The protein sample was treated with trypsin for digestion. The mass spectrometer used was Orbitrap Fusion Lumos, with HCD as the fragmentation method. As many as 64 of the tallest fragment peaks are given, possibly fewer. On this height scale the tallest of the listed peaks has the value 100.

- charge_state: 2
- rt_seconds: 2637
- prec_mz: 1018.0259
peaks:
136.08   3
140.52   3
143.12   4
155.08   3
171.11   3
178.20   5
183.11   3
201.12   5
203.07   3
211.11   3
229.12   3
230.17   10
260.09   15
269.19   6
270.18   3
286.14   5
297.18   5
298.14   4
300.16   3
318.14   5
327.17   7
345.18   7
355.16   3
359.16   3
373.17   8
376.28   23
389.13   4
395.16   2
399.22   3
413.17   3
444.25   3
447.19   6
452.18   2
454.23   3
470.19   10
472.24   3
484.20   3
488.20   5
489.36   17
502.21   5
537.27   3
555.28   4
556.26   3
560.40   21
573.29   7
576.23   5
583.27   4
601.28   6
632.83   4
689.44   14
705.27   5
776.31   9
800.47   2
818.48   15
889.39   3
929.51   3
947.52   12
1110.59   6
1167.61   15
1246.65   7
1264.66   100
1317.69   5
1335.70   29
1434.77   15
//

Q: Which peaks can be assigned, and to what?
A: y1 (376.28) | y2 (489.36) | y3 (560.40) | y4 (689.44) | y5 (818.48) | y6 (947.52) | y7 (1110.59) | y8 (1167.61) | y9 (1264.66) | y9^2+ (632.83) | y10 (1335.70) | y11 (1434.77) | b2 (229.12) | b5 (488.20) | b6 (601.28) | y5-H2O (800.47) | y6-H2O (929.51) | y9-H2O (1246.65) | y10-H2O (1317.69) | b2-H2O (211.11) | b3-H2O (298.14) | b4-H2O (413.17) | b5-H2O (470.19) | b6-H2O (583.27) | a2 (201.12) | a6 (573.29) | GI-CO internal (143.12) | PG internal (155.08) | GI internal (171.11) | SD internal (203.07) | SDG internal (260.09) | GIV internal (270.18) | DGI internal (286.14) | PGY internal (318.14) | VSDG internal (359.16) | SDGI internal (373.17) | PGYE internal (447.19) | PGYEE internal (576.23) | PGYEEE internal (705.27) | Imm-Y (136.08) | tag ion (230.17)

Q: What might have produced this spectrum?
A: EVSDGIVAPGYEEEALK[+229.1629]
Chance of being right: 0.99